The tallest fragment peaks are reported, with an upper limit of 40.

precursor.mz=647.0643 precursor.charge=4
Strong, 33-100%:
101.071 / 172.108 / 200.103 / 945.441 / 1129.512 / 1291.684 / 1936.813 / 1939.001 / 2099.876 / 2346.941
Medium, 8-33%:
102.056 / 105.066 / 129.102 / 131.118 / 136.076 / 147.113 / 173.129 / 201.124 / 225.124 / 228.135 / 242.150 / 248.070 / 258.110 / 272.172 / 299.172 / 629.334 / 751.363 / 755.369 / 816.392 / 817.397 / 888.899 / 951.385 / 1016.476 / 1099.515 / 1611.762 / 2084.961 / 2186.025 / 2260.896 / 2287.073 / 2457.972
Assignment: (cam)-AAVTTTDEKPANSLGSTENEEHVK, less likely
Precursor neutral mass: 2584.228 Da
Assignments: 101.07 = a1+, 102.06 = E immonium, 129.10 = y1-H2O+, 147.11 = y1+, 172.11 = a2+, 200.10 = b2+, 299.17 = b3+, 755.37 = y6+, 1129.51 = y10+, 1611.76 = y15+, 2084.96 = y19+, 2186.03 = y20+, 2287.07 = y21+

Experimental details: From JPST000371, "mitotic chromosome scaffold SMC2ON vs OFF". The sample originates from Gallus gallus. Sample conditions: material: mitotic chromosome scaffold; silac mix: SMC2 on versus SMC2 off. Enzyme: trypsin. Instrument used: LTQ Orbitrap Velos.